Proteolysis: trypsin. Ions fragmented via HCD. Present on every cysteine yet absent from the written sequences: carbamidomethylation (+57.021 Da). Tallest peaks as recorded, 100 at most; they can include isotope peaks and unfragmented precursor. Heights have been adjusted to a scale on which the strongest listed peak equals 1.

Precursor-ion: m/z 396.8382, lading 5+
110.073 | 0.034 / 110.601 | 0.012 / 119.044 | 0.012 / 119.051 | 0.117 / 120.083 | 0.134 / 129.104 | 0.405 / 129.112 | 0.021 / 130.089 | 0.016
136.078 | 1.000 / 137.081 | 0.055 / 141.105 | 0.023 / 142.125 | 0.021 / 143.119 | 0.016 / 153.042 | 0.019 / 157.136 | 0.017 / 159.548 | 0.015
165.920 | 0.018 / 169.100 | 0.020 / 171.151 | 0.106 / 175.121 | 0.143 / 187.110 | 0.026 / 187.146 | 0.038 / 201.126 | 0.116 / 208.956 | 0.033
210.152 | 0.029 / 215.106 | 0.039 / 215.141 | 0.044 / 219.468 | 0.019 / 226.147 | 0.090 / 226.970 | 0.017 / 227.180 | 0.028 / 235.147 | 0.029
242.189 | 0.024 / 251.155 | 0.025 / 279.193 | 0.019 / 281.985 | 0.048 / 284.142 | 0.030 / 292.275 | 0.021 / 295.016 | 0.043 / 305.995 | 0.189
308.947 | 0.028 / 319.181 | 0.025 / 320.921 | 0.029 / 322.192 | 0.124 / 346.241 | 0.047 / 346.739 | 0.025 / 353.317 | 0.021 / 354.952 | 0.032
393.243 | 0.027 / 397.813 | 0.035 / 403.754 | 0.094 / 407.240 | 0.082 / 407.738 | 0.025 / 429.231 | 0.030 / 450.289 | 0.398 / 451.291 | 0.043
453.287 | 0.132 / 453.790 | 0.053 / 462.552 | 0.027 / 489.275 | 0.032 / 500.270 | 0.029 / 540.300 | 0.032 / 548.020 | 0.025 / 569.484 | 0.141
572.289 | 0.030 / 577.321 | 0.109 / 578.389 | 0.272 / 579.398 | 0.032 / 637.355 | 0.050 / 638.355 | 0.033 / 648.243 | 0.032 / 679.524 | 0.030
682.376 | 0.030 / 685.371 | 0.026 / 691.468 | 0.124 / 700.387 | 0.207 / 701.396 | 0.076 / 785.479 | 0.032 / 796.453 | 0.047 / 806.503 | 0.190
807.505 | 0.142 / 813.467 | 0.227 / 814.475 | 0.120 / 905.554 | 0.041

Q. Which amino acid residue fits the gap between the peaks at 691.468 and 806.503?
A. The difference is 115.035, which corresponds to aspartate (D), residue mass 115.027.

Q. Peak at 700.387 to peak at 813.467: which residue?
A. With a residue mass of 113.084, leucine or isoleucine (L/I) matches the gap of 113.080.

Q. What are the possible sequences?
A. KYHISALYVVDLKKFR, probability 99%

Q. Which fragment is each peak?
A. 110.073 [imm H]; 120.083 [imm F]; 136.078 [imm Y]; 137.081 [imm Y isotope]; 175.121 [y1]; 187.110 [int. VD-CO]; 201.126 [int. IS]; 215.106 [int. VD]; 242.189 [int. LK]; 251.155 [int. HI]; 322.192 [y2]; 346.241 [y5++]; 346.739 [y5++ isotope]; 403.754 [y6++]; 407.240 [b7++]; 407.738 [b7++ isotope]; 429.231 [b3]; 450.289 [y3]; 451.291 [y3 isotope]; 453.287 [y7++]; 453.790 [y7++ isotope]; 578.389 [y4]; 579.398 [y4 isotope]; 682.376 [b6-H2O]; 691.468 [y5]; 700.387 [b6]; 701.396 [b6 isotope]; 785.479 [a7]; 796.453 [b7-NH3]; 806.503 [y6]; 807.505 [y6 isotope]; 813.467 [b7]; 814.475 [b7 isotope]

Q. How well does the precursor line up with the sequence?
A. Calculated m/z: 396.8344; error: +9.6 ppm.

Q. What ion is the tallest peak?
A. That peak, m/z 136.078, is imm Y: the immonium ion of tyrosine.

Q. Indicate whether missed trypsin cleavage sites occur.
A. 3 missed, following K1, K13 and K14.